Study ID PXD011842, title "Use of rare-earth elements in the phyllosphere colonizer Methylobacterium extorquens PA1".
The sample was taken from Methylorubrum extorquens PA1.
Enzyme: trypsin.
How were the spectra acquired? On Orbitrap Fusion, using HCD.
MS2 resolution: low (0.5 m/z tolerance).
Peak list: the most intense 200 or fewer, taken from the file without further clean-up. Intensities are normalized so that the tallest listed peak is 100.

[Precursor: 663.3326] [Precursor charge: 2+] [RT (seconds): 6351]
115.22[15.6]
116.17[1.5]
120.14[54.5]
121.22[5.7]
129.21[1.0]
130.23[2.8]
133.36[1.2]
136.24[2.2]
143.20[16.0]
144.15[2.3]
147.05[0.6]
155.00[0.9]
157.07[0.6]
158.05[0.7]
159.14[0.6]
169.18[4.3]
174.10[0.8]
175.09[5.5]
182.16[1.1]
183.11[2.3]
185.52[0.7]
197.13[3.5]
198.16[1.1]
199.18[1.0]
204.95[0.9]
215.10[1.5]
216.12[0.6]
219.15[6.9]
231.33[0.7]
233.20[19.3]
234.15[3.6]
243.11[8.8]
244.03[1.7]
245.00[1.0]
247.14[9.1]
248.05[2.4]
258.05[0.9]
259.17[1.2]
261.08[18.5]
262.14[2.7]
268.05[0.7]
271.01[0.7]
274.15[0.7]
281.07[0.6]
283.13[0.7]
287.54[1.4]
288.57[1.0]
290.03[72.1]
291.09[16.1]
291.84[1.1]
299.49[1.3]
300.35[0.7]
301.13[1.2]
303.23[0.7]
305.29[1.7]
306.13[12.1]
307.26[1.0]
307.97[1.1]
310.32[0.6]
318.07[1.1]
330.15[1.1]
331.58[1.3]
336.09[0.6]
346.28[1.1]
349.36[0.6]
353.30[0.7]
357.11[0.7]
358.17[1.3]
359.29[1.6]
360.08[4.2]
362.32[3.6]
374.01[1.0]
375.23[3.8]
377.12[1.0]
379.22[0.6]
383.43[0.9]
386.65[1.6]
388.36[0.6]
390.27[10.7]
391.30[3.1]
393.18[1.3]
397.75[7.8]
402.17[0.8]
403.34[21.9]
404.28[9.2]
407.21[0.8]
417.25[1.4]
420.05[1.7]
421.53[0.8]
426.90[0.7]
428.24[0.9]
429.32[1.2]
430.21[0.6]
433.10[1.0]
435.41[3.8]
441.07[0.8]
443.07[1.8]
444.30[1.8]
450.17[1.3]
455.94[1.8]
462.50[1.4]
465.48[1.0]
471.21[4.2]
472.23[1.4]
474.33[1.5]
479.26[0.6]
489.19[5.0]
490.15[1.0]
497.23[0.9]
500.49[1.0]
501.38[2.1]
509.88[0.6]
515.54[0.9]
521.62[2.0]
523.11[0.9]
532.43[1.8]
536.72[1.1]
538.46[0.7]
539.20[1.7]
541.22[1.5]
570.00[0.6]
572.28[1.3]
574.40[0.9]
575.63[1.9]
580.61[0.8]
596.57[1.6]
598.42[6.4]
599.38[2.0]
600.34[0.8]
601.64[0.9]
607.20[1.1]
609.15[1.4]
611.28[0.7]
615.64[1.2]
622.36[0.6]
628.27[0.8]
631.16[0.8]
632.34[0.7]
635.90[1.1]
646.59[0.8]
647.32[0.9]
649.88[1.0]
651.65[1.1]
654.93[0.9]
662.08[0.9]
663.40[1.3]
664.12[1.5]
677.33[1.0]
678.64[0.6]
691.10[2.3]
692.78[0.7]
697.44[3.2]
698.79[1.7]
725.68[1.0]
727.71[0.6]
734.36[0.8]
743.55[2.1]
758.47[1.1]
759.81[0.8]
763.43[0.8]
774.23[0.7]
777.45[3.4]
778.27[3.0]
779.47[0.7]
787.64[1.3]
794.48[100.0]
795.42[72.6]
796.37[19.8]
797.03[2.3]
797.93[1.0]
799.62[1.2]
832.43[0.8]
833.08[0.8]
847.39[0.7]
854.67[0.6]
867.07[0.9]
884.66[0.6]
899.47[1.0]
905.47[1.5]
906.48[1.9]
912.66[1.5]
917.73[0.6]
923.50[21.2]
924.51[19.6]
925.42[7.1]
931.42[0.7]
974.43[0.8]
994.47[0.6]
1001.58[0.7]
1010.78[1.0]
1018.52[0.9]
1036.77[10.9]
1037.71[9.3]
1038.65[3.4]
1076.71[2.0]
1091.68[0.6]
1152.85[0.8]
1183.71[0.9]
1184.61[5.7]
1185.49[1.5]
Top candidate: (carb)-VFLEPVYEMR
Match confidence: 0.90
Chemical formula: C61H92N14O17S
Calculated mass: 1324.6486 Da
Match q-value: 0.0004
Measured neutral mass: 1324.651 Da
Fragment matches: 794.48 y(6), 120.14 F immonium, 403.34 b(3), 923.50 y(7), 143.20 b(1), 115.22 a(1), 306.13 y(2), 1036.77 y(8), 397.75 y(6)(2+), 598.42 y(4), 175.09 y(1), 435.41 y(3), 375.23 a(3), 777.45 y(6)-NH3, 697.44 y(5), 136.24 Y immonium, 599.38 y(4)+i